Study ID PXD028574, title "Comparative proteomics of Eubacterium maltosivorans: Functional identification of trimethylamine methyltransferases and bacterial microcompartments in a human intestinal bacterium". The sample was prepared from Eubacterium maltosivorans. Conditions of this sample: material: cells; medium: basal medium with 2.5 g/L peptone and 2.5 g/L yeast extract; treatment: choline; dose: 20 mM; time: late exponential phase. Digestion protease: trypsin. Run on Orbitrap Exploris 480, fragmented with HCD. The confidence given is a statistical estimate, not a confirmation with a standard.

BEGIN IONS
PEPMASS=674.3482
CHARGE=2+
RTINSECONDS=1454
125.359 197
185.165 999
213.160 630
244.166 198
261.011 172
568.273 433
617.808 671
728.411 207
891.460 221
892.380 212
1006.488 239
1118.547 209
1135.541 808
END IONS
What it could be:
#1 LVEDYNQKNPK | 0.99
PTMs: none
Formula: C59H94N16O20
Calculated mass: 1346.6830 Da
Mass error: -0.9 ppm
Intensity explained: 81%
Bond coverage: 5 of 10
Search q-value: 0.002
Order not shown by the fragments: D4-Y5, N6-N9, P10-K11
Peak labels: 185.165 a2, 213.160 b2, 244.166 y2, 568.273 y9²⁺, 617.808 y10²⁺, 728.411 y6, 1006.488 y8, 1135.541 y9